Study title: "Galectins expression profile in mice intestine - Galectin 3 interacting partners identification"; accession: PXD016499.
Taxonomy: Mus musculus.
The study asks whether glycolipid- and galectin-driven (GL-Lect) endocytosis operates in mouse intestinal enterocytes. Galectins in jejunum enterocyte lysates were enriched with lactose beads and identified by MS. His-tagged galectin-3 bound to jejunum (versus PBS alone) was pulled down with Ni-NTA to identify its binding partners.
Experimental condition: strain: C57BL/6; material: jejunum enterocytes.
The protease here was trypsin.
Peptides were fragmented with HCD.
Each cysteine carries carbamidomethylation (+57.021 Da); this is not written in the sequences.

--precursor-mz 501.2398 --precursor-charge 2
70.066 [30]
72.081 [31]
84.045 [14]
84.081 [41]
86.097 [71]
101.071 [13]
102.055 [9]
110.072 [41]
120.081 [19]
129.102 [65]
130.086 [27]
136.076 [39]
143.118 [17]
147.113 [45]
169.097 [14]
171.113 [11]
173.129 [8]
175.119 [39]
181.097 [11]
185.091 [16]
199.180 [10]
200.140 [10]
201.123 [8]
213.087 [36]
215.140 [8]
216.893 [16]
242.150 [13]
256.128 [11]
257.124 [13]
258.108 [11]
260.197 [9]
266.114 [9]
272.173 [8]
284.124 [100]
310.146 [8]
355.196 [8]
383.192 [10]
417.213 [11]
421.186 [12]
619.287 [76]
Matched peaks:
147.113 → y1
421.186 → y4
619.287 → y6
310.146 → y6(2+)
213.087 → b2
284.124 → b3
383.192 → b4
129.102 → y1-H2O
130.086 → y1-NH3
266.114 → b3-H2O
185.091 → a2
256.128 → a3
355.196 → a4
143.118 → AV-CO internal
169.097 → PA internal
171.113 → AV internal
70.066 → imm(P)
72.081 → imm(V)
84.081 → imm(K-NH3)
Proposed peptides:
#1 DPAVPTGGCK - 99%
Monoisotopic mass: 1000.4648 Da; Mass error: +0.3 ppm; Matched intensity: 60%; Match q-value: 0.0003; Taxon: Mus musculus; Precursor neutral mass: 1000.465 Da